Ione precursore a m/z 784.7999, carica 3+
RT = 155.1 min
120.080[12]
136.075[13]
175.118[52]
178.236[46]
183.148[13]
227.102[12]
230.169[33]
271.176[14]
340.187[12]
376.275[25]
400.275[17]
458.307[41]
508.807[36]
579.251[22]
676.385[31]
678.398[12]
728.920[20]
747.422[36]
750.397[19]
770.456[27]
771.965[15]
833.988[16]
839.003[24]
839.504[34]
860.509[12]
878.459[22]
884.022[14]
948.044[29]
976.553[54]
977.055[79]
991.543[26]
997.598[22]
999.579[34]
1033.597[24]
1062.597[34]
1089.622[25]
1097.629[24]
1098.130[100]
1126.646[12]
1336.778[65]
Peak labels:
| m/z | ion |
|---|---|
| 175.12 | y1 +R |
| 458.31 | y4 +GLI |
| 997.60 | y9 |
| 1126.65 | y10 +E |
| 1336.78 | y12 +PL |
| 839.00 | y15++ +ALR |
| 977.06 | y17++ +FE |
| 1033.60 | y18++ +I |
| 400.28 | b2 +[TMT6plex]-GI |
| 676.39 | b4 +FE |
| 747.42 | b5 +A |
| 860.51 | b6 +L |
| 508.81 | b7++ +R |
| 678.40 | b10++ +PLE |
| 728.92 | b11++ +T |
| 833.99 | b13++ +LP |
| 948.04 | b15++ +VE |
| 976.55 | b16++ +G |
| 271.18 | y2-NH3 |
| 999.58 | b7-NH3 |
| 340.19 | int PLE |
| 120.08 | imm F |
| 230.17 | whole tag |
| 839.50 | y15++ 13C |
First choice: [TMT6plex]-GIFEALRPLETLPVEGLIR [99%]
PTMs: a TMT 6/10/11-plex tag on the N-terminus
Chemical formula: C106[13C]4H183N26[15N]O29
Error: -0.0 ppm
Intensity explained: 62%
Cleavages seen: 13 of 18
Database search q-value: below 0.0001
Precursor neutral mass: 2351.378 Da

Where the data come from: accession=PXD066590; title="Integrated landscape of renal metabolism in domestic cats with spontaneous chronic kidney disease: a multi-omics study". The biological source of the sample is Felis catus. Sample conditions: material: kidney cortex. Peptides were generated by digestion with trypsin. Run on Orbitrap Fusion Lumos.